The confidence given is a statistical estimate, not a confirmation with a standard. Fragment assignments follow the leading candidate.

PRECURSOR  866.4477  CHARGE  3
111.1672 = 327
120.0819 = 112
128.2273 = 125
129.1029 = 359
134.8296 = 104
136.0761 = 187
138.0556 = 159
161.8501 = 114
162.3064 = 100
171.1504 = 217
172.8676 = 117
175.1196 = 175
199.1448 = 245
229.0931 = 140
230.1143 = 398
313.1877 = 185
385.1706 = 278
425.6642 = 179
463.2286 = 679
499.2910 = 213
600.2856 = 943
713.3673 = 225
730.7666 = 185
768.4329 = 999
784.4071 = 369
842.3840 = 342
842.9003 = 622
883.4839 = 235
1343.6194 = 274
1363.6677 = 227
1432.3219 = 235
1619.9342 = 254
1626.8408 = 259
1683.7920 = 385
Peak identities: 175.1196 -> y1, 463.2286 -> y4, 600.2856 -> y5, 713.3673 -> y6, 784.4071 -> y7, 883.4839 -> y8, 1343.6194 -> y12, 1683.7920 -> y16, 199.1448 -> b2, 171.1504 -> a2, 230.1143 -> internal TQ
What it could be: {"VVTQLTGTLPSGVTEDDVAIHSNSR picked at isotope +1": "fairly confident"}
PTMs: none
Matched intensity: 42%
Cleavages seen: 9 of 24
Organism: Homo sapiens
Precursor neutral mass: 2596.321 Da (M+1 peak)
Residues whose order the peaks leave open: T3-L9, P10-V13, T14-D17, S22-S24

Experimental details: Sample from Homo sapiens. The digesting enzyme was trypsin. Method used for fragmentation: HCD.